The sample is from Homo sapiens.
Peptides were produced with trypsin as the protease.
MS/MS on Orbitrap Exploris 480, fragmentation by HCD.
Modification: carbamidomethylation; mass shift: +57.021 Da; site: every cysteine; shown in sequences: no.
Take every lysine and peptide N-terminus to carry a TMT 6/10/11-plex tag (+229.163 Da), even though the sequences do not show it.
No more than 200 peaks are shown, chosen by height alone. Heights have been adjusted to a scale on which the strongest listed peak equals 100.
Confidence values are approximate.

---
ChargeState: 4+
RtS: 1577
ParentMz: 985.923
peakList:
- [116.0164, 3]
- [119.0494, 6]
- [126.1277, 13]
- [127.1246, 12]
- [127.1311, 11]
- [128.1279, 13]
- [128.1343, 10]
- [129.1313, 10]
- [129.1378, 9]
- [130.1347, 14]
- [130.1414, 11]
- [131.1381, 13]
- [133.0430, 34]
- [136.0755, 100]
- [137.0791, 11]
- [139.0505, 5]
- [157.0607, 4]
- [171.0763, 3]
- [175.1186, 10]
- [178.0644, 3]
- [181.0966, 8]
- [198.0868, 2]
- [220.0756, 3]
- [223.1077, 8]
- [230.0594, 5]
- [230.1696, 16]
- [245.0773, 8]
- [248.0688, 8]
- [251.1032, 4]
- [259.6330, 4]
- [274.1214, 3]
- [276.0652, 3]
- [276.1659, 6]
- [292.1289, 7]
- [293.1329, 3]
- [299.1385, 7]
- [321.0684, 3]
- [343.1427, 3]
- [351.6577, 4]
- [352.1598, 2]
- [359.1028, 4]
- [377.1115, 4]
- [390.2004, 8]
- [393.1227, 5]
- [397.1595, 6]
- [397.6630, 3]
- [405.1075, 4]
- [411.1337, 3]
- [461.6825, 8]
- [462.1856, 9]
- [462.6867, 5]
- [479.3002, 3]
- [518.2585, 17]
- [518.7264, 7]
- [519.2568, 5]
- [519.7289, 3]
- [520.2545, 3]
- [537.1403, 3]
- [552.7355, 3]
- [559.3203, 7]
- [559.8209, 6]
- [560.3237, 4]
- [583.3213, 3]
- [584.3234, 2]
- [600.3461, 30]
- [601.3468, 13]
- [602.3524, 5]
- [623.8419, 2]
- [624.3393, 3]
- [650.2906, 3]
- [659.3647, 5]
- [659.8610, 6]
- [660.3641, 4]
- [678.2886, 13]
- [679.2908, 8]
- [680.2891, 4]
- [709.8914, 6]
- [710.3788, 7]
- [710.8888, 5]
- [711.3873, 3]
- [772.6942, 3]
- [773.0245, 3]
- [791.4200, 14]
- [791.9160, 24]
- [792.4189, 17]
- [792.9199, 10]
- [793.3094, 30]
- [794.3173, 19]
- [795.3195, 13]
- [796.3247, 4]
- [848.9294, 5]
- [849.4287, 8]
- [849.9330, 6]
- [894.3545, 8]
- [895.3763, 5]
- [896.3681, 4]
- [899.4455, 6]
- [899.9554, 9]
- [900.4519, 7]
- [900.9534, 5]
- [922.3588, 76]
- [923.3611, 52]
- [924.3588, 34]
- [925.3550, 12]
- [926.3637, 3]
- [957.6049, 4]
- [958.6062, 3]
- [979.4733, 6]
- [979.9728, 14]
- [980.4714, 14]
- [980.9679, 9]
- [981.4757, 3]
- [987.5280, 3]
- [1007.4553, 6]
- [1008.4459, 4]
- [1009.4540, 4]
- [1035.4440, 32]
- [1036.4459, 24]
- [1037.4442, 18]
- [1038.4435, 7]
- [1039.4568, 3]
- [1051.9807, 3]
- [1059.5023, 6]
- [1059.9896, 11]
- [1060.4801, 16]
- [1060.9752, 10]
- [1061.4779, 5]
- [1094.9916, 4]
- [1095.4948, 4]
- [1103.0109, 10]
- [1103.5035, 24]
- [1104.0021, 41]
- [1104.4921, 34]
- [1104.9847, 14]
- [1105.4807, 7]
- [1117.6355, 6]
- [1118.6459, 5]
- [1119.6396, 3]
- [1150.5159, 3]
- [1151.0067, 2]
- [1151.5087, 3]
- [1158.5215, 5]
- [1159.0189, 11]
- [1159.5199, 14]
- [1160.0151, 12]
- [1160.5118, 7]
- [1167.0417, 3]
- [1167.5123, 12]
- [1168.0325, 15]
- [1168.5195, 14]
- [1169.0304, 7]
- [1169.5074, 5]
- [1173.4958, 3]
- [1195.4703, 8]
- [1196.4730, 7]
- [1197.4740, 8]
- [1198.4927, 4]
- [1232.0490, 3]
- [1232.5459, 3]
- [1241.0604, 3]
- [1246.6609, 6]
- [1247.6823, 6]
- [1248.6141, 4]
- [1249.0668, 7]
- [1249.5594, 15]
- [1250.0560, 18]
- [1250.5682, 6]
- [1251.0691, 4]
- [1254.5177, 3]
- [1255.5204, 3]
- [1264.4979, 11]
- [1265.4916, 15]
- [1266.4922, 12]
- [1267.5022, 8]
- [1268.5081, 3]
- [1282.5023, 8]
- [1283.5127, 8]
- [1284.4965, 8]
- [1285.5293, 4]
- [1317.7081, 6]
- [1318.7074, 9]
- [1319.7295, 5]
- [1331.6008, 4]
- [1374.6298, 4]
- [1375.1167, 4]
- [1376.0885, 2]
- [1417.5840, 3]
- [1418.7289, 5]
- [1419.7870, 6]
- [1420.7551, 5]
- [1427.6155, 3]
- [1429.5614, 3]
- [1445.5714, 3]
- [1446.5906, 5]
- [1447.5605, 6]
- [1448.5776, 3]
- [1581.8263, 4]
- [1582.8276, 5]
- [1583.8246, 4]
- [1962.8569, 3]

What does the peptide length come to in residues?
The peptide has 27 residues.

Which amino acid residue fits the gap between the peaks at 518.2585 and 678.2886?
That is a gap of 160.0301, so it matches cysteine (C) with carbamidomethylation (residue mass 160.0306).

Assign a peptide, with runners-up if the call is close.
CQCDELCSYYQSCCTDYTAECKPQVTR
Assignment confidence: confident
Other possibilities: none close

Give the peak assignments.
ion	m/z
reporter	126.1277
reporter	127.1246
reporter	127.1311
reporter	128.1279
reporter	128.1343
reporter	129.1313
reporter	129.1378
reporter	130.1347
reporter	130.1414
reporter	131.1381
immonium C(cam)	133.0430
immonium Y	136.0755
immonium Y isotope	137.0791
y1	175.1186
int. CS-28	220.0756
int. SY-28	223.1077
int. CS-18	230.0594
intact tag	230.1696
int. DE	245.0773
int. CS	248.0688
int. SY	251.1032
int. LC	274.1214
int. CD	276.0652
y2	276.1659
int. YQ	292.1289
int. YQ isotope	293.1329
int. CC	321.0684
int. CTD-18	359.1028
int. CTD	377.1115
b1	390.2004
int. CSY-18	393.1227
int. CDE	405.1075
int. CSY	411.1337
y6^2+	479.3002
b2	518.2585
b2 isotope	519.2568
int. CCTD	537.1403
y7^2+	559.3203
y7^2+ isotope	559.8209
y7^2+ 2nd isotope	560.3237
y5-17	583.3213
y5-17 isotope	584.3234
y5	600.3461
y5 isotope	601.3468
y5 2nd isotope	602.3524
y8^2+	623.8419
y8^2+ isotope	624.3393
a3	650.2906
y9^2+	659.3647
y9^2+ isotope	659.8610
y9^2+ 2nd isotope	660.3641
b3	678.2886
b3 isotope	679.2908
b3 2nd isotope	680.2891
y10^2+	709.8914
y11^2+	791.4200
y11^2+ isotope	791.9160
y11^2+ 2nd isotope	792.4189
y11^2+ 3rd isotope	792.9199
b4	793.3094
b4 isotope	794.3173
b4 2nd isotope	795.3195
b4 3rd isotope	796.3247
y12^2+	848.9294
y12^2+ isotope	849.4287
y12^2+ 2nd isotope	849.9330
y13^2+	899.4455
b5	922.3588
b5 isotope	923.3611
b5 2nd isotope	924.3588
b5 3rd isotope	925.3550
y6	957.6049
y6 isotope	958.6062
y14^2+	979.4733
b6	1035.4440
b6 isotope	1036.4459
b6 2nd isotope	1037.4442
b6 3rd isotope	1038.4435
y16^2+	1103.0109
y16^2+ isotope	1103.5035
y16^2+ 2nd isotope	1104.0021
y7	1117.6355
y7 isotope	1118.6459
y7 2nd isotope	1119.6396
y17-17^2+	1158.5215
y17-17^2+ isotope	1159.0189
y17-17^2+ 2nd isotope	1159.5199
y17-17^2+ 3rd isotope	1160.0151
y17^2+	1167.0417
b7	1195.4703
b7 isotope	1196.4730
b7 2nd isotope	1197.4740
y8	1246.6609
a8	1254.5177
a8 isotope	1255.5204
b8-18	1264.4979
b8-17	1265.4916
b8-17 isotope	1266.4922
b8-17 2nd isotope	1267.5022
b8-17 3rd isotope	1268.5081
b8	1282.5023
b8 isotope	1283.5127
y9	1317.7081
y9 isotope	1318.7074
b9	1445.5714
y11	1581.8263
y11 isotope	1582.8276
y11 2nd isotope	1583.8246